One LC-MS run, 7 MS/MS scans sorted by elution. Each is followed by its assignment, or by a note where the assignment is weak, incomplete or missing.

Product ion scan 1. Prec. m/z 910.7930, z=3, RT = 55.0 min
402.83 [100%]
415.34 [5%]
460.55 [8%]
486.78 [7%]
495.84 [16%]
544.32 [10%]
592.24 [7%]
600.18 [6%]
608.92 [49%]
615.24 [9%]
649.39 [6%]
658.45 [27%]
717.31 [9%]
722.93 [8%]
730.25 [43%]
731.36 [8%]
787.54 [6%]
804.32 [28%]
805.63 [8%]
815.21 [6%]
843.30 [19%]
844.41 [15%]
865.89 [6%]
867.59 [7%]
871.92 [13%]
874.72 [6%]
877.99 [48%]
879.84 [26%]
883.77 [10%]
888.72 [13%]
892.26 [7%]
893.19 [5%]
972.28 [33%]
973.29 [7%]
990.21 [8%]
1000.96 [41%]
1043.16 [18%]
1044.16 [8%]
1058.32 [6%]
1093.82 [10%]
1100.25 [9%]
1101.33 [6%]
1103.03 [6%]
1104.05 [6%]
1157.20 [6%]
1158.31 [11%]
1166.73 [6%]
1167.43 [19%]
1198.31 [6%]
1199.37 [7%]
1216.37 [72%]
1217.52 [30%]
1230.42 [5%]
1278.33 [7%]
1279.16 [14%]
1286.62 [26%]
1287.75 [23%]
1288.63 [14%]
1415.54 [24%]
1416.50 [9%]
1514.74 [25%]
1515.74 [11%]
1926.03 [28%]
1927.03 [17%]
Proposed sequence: [+229.1629]-GQEADLEAGGEEVPEAN[+0.9840]GSAGK[+229.1629]R, high
Calculated mass: 2729.3510 Da | Share of listed intensity explained: 68% | Cleavages seen: 12 of 22 | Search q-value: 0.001 | Protein match: Cell growth-regulating nucleolar protein (LYAR, Q9NX58)
Explained peaks:
  402.83 y6^2+
  415.34 b2
  495.84 y8^2+
  544.32 b3 or y14^3+
  608.92 y10^2+
  615.24 b4
  649.39 y11-18^2+
  658.45 y11^2+
  722.93 y12^2+
  730.25 b5
  731.36 b5 13C
  804.32 y6
  843.30 b6
  879.84 y16^2+
  972.28 b7
  973.29 b7 13C
  1000.96 y18^2+
  1043.16 b8
  1044.16 b8 13C
  1058.32 y19^2+
  1093.82 y20^2+
  1100.25 b9 or b21^2+
  1158.31 y21^2+
  1199.37 y10-17
  1216.37 y10
  1217.52 y10 13C
  1286.62 b11
  1287.75 b11 13C
  1415.54 b12
  1416.50 b12 13C
  1514.74 b13
  1515.74 b13 13C

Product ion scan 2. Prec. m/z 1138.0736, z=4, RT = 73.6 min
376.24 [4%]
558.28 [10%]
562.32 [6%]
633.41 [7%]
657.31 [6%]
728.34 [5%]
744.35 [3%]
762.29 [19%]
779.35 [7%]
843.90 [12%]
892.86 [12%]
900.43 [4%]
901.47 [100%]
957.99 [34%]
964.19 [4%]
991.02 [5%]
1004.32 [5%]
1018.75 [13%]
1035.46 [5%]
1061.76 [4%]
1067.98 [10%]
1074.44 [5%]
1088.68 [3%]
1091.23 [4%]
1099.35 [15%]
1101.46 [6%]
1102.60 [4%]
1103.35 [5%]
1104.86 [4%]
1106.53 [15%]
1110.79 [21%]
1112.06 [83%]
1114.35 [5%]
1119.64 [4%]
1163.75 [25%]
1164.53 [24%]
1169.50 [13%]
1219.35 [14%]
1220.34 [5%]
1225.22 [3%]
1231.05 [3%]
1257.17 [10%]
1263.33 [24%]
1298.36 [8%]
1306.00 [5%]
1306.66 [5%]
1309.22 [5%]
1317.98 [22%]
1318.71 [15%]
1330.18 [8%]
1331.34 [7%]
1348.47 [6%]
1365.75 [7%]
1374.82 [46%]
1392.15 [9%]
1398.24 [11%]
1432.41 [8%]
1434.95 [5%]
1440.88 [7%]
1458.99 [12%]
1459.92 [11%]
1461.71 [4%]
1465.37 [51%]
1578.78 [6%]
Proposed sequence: [+229.1629]-QAEVANQETK[+229.1629]EDLPAEN[+0.9840]GETK[+229.1629]TEESPASDEAGEK[+229.1629], high
Calculated mass: 4548.2650 Da | Share of listed intensity explained: 72% | Cleavages seen: 21 of 33 | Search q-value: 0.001 | Protein match: Non-histone chromosomal protein HMG-14 (HMGN1, P05114)
Explained peaks:
  376.24 y1
  558.28 b3
  562.32 y3
  633.41 y4
  657.31 b4
  728.34 b5
  744.35 y5-18
  762.29 y5
  779.35 b10^2+
  843.90 b11^2+
  901.47 b12^2+
  957.99 b13^2+
  964.19 y7
  1018.75 y15^2+ or b22-18^3+
  1035.46 y8
  1067.98 b23^3+
  1099.35 b8
  1106.53 b16^2+
  1110.79 b24^3+
  1112.06 y17^2+
  1114.35 y9-18
  1163.75 b17^2+
  1169.50 y18^2+
  1219.35 y10
  1220.34 y10 13C
  1257.17 b19^2+
  1263.33 b29^3+
  1317.98 y21^2+
  1330.18 b31^3+
  1348.47 y11
  1374.82 y22^2+
  1392.15 b33^3+ or y33-18^3+
  1398.24 y33^3+
  1432.41 y23^2+
  1578.78 y13

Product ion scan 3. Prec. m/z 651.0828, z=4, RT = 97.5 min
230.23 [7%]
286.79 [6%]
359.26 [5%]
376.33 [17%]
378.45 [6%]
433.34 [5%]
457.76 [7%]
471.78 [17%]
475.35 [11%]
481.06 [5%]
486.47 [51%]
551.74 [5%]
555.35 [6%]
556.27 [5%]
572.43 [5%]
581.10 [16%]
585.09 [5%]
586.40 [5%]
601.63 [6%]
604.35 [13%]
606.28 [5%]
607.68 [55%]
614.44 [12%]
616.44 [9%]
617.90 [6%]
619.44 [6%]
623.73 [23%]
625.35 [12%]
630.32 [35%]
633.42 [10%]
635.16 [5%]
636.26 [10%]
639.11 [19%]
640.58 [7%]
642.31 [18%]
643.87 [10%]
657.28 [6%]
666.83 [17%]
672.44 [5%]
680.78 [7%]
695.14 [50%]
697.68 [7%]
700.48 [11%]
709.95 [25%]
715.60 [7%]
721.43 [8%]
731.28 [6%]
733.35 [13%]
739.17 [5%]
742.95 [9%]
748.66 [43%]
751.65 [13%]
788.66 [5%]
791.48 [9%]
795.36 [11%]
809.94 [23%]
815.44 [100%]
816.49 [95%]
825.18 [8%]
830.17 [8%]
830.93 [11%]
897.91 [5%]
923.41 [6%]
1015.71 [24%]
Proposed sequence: [+229.1629]-EGRPSGEAFVELESEEEVK[+229.1629] + a sodium ion in place of a proton (+21.982 Da) (site open), high
Protein match: Heterogeneous nuclear ribonucleoprotein H2 (HNRNPH2, P55795)
Explained peaks:
  286.79 b3^2+
  376.33 y1
  471.78 b7^2+
  475.35 y2
  486.47 y6^2+
  555.35 b3-17
  581.10 b9^2+
  586.40 y3-18
  604.35 y3
  607.68 y8^2+
  630.32 b10^2+
  695.14 b11^2+
  721.43 y10^2+
  733.35 y4
  748.66 y18^3+
  751.65 b12^2+
  795.36 b6-18 or y11^2+
  923.41 y14^2+
  1015.71 y16^2+

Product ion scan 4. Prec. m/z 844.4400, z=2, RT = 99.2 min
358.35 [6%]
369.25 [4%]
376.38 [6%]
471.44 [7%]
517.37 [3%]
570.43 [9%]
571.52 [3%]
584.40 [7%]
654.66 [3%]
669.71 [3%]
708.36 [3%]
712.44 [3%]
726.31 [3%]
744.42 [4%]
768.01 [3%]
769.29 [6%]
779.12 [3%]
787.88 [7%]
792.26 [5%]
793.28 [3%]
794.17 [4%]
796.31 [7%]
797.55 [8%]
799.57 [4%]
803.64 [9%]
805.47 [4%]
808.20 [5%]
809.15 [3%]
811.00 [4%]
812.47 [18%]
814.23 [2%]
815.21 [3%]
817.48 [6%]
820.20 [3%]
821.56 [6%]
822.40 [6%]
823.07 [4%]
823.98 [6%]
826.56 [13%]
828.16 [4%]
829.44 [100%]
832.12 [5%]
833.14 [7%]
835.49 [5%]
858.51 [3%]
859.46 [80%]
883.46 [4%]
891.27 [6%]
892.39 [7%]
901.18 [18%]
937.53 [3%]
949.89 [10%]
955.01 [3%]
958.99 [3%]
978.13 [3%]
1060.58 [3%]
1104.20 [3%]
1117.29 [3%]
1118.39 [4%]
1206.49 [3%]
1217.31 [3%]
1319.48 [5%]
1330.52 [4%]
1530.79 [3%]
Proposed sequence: [+229.1629]-QLIC[+57.0215]DPSYIPD[-18.0106]R, high
Calculated mass: 1686.8602 Da | Share of listed intensity explained: 47% | Cleavages seen: 7 of 11 | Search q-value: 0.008 | Protein match: Rab GDP dissociation inhibitor alpha (GDI1, P31150)
Explained peaks:
  358.35 b1
  369.25 y3
  471.44 b2
  584.40 b3
  744.42 b4
  812.47 y7-17
  829.44 y7
  835.49 precursor-18^2+
  859.46 b5
  1206.49 b8

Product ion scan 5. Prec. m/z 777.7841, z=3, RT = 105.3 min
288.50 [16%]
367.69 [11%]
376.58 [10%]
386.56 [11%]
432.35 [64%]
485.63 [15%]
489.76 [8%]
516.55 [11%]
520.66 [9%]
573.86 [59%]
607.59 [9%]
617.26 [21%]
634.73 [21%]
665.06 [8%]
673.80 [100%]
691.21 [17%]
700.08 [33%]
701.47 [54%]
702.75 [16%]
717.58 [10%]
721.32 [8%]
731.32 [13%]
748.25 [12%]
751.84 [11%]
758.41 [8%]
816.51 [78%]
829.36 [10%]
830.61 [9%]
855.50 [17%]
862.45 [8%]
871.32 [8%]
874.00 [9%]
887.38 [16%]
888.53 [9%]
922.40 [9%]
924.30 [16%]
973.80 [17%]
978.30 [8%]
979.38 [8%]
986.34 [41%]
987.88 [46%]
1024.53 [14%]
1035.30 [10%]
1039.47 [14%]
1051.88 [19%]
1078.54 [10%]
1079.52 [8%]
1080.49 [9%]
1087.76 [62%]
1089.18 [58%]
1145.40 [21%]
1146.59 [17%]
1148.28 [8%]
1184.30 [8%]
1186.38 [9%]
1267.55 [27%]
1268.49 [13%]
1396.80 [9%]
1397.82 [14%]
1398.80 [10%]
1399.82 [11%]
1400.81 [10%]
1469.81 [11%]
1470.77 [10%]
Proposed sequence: [+229.1629]-GVVTN[+0.9840]GLDLSPADEK[+229.1629]K[+229.1629], low
Explained peaks:
  489.76 y4^2+
  673.80 y8^2+
  701.47 b5
  731.32 y9^2+
  758.41 b6
  862.45 y3
  871.32 b7
  924.30 y13^2+
  973.80 y14^2+
  986.34 b8
  1145.40 y6
  1146.59 y6 13C
  1469.81 b13
  1470.77 b13 13C

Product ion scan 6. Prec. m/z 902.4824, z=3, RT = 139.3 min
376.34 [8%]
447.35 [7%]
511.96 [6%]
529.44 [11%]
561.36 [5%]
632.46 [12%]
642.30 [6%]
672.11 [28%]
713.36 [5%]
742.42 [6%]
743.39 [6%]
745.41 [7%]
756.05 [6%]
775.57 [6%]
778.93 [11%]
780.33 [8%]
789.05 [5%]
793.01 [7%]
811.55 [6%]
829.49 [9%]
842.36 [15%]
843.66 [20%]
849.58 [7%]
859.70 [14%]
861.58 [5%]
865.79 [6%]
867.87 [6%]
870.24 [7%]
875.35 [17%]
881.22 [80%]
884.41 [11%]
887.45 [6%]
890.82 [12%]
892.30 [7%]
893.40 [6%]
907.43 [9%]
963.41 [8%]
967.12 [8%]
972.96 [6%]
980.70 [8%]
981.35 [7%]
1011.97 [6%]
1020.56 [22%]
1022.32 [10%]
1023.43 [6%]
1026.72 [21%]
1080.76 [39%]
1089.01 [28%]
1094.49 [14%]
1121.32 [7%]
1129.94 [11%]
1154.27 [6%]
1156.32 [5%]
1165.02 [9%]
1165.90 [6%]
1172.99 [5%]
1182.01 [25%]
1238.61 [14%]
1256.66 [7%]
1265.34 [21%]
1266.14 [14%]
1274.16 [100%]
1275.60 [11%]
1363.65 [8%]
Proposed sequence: unassigned

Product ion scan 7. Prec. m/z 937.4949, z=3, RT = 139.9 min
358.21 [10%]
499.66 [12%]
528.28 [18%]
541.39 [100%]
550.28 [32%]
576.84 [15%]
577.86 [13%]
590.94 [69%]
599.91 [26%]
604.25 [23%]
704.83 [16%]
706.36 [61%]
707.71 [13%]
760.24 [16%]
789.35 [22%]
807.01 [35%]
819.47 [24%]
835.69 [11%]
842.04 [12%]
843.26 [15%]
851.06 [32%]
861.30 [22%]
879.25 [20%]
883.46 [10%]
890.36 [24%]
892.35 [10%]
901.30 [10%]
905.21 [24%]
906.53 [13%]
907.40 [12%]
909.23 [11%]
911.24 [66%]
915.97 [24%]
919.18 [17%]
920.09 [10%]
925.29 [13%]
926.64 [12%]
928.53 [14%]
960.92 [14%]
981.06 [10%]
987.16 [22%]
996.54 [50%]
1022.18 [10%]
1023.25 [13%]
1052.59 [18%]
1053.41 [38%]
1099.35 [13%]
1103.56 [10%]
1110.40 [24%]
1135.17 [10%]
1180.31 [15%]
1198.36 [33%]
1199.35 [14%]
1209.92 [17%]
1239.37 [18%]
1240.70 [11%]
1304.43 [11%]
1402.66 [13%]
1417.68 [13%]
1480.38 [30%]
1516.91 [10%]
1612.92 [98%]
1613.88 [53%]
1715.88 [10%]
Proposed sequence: [+229.1629]-DSGDGVTHTVPIYEGYALPHAILR, very high
Calculated mass: 2809.4602 Da | Share of listed intensity explained: 50% | Cleavages seen: 13 of 23 | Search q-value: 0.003 | Cleavage: one end was not made by the enzyme
Explained peaks:
  499.66 b8^2+
  550.28 b9^2+
  599.91 b10^2+
  604.25 b4
  704.83 b12^2+
  706.36 y6
  760.24 b6
  807.01 y14^2+
  819.47 y7
  842.04 b14-18^2+ or b22^3+
  843.26 b7-18
  851.06 b14^2+
  861.30 b7
  879.25 b15^2+
  890.36 y8
  960.92 b16^2+
  996.54 b17^2+
  1053.41 y9
  1099.35 b9
  1110.40 y10
  1198.36 b10
  1199.35 b10 13C
  1239.37 y11
  1402.66 y12
  1612.92 y14
  1613.88 y14 13C

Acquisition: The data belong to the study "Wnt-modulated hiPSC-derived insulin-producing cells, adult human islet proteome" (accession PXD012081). Material from Homo sapiens was analysed. Recorded for this sample: run type: fraction series; material: hiPSC-derived pancreatic endocrine cells and adult pancreatic islets (mixed in TMT pool); extract: basic pH reversed-phase peptide fraction. Digestion: trypsin. Spectra were acquired by CID fragmentation; the instrument was Orbitrap Fusion. Fragment masses are of low resolution, good to about 0.5 m/z.